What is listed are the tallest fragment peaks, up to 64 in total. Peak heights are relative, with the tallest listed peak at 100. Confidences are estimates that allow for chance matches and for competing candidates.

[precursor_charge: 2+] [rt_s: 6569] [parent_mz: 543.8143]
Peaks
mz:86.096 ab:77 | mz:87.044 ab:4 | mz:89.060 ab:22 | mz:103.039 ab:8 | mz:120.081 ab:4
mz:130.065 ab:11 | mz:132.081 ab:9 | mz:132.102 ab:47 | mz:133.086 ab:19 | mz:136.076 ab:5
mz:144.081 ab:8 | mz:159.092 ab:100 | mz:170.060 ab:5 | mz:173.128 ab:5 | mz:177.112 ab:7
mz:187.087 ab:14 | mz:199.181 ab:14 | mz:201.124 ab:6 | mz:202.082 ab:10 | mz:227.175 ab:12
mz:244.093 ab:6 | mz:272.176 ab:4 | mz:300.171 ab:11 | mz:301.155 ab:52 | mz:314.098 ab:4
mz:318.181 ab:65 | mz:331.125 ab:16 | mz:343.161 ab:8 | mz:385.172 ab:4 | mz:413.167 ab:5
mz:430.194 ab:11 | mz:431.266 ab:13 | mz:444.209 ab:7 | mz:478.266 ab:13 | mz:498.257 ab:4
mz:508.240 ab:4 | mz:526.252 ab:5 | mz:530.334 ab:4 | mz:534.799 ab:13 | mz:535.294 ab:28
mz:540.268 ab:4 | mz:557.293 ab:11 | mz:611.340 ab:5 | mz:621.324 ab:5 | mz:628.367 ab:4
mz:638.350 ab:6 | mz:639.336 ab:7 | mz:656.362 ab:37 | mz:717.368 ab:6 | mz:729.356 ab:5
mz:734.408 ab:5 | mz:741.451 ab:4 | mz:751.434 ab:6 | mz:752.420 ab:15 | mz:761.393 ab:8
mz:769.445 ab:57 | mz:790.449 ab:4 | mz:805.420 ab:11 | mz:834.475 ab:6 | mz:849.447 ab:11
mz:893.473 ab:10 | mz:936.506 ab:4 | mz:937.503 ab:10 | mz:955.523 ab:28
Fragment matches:
y1+ 132.102
y2+ 318.181
y3+ 431.266
y4+ 530.334
b2+ 227.175
b5+ 557.293
b6+ 656.362
b7+ 769.445
b8+ 955.523
y2-H2O+ 300.171
b5-NH3+ 540.268
b6-H2O+ 638.350
b6-NH3+ 639.336
b7-H2O+ 751.434
b7-NH3+ 752.420
a2+ 199.181
a6+ 628.367
a7+ 741.451
internal LS-CO 173.128
internal LS 201.124
internal SN 202.082
internal NE 244.093
internal SNE 331.125
internal NEV 343.161
internal SNEV 430.194
internal LSNE 444.209
immonium L/I 86.096
immonium W 159.092
ID: LLSNEVIWL, probable, 95%
PTMs: none
Chemical formula: C52H83N11O14
Mass error: +1.8 ppm
Share of listed intensity explained: 63%
Cleavages seen: 5 of 8
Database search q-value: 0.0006
Protein match: Kinesin-like protein KIF20A (KIF20A, O95235)
Organism: Homo sapiens
Residues the ladder does not order: S3-E5

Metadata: Sample organism: Homo sapiens. Protease: none. The measurements used Orbitrap Fusion as the mass spectrometer and HCD for fragmentation.